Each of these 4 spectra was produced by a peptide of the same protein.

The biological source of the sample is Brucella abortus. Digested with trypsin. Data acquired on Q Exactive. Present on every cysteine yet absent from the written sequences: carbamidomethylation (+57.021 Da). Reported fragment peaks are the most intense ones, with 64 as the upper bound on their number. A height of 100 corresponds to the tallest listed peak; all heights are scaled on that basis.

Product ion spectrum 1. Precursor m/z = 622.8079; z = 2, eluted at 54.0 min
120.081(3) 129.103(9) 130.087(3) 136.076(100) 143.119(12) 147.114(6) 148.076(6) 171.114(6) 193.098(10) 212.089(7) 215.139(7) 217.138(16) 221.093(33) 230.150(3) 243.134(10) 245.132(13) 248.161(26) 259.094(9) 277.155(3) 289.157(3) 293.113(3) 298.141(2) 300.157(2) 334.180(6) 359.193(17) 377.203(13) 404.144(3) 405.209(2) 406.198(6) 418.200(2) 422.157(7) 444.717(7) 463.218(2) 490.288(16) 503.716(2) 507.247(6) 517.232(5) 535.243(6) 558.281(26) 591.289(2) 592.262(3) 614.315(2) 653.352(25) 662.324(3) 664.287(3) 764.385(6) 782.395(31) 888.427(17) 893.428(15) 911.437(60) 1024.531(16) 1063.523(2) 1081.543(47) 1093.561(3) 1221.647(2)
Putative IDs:
- YGIEEYLETK (99%)
Peak annotations:
129.103	y1-H2O+
130.087	y1-NH3+
136.076	immonium Y
143.119	int GI-CO
147.114	y1+
171.114	int GI
193.098	a2+
215.139	int IE-CO
221.093	b2+
230.150	y2-H2O+
243.134	int IE
248.161	y2+
259.094	int EE
277.155	int YL
293.113	int EY
300.157	int GIE
334.180	b3+
359.193	y3-H2O+
377.203	y3+
404.144	int EEY-H2O
406.198	int EYL
422.157	int EEY
463.218	b4+
490.288	y4+
507.247	int YLET
535.243	int IEEY
592.262	b5+
653.352	y5+
764.385	y6-H2O+
782.395	y6+
893.428	y7-H2O+
911.437	y7+
1024.531	y8+
1063.523	y9-H2O+
1081.543	y9+

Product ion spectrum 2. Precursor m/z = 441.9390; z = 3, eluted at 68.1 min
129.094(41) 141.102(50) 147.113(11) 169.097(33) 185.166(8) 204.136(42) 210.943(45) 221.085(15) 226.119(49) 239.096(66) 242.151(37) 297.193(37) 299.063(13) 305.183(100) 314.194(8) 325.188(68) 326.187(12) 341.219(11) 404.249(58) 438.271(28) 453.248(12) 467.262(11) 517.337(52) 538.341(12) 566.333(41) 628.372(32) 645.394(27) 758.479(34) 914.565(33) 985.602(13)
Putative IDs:
- AGIPAGVLQIVTGK (99%)
Peak annotations:
141.102	int PA-CO
147.113	y1+
169.097	int PA
204.136	y2+
226.119	int PAG
242.151	b3+
305.183	y3+
314.194	y6-H2O++
325.188	int PAGV
341.219	int VLQ
404.249	y4+
438.271	int PAGVL
467.262	b6+
517.337	y5+
566.333	b7+
628.372	y6-NH3+
645.394	y6+
758.479	y7+
914.565	y9+
985.602	y10+

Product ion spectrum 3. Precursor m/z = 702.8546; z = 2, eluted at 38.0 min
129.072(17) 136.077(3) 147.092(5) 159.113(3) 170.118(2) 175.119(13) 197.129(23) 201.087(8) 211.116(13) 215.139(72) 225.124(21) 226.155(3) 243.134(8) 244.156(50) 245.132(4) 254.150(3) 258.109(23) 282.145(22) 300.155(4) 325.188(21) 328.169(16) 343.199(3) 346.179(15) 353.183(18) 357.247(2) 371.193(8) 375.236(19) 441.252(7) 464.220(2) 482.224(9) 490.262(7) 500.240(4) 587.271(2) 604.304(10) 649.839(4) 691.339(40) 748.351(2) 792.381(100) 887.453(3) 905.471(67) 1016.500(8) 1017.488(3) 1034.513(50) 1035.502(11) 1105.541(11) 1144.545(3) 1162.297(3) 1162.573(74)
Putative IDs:
- EIGAELTSNDTVR (99%)
Peak annotations:
175.119	y1+
201.087	int AE
215.139	a2+
225.124	b2-H2O+
243.134	b2+
258.109	int GAE
282.145	b3-H2O+
300.155	b3+
343.199	a4+
353.183	b4-H2O+
371.193	b4+
375.236	y3+
482.224	b5-H2O+
490.262	y4+
500.240	b5+
604.304	y5+
691.339	y6+
792.381	y7+
887.453	y8-H2O+
905.471	y8+
1016.500	y9-H2O+
1017.488	y9-NH3+
1034.513	y9+
1105.541	y10+
1162.573	y11+

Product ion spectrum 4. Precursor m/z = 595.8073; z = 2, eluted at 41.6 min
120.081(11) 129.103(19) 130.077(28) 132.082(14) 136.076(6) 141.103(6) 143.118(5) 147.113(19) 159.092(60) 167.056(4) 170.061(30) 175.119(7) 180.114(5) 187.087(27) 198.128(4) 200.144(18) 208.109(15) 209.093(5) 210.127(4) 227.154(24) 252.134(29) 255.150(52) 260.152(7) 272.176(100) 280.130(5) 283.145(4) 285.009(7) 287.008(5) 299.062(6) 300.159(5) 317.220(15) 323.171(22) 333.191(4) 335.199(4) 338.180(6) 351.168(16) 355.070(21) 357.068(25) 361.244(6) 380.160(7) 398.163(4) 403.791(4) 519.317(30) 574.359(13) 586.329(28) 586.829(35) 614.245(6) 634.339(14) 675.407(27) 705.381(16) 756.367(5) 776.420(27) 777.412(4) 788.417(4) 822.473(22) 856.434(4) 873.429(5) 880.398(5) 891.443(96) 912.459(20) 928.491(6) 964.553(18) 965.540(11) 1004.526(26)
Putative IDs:
- WIDAADGTTIK (99%)
Peak annotations:
129.103	y1-H2O+
147.113	y1+
159.092	immonium W
272.176	a2+
361.244	y3+
519.317	y5+
634.339	y6+
705.381	y7+
776.420	y8+
873.429	y9-H2O+
891.443	y9+
1004.526	y10+

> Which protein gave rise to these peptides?
GabD, succinate-semialdehyde dehydrogenase (gabD, Q57BN6).

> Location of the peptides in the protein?
WIDAADGTTIK (20-30), AGIPAGVLQIVTGK (200-213), EIGAELTSNDTVR (216-228), YGIEEYLETK (466-475).

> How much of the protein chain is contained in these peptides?
Together they cover 48 out of 483 residues (10%).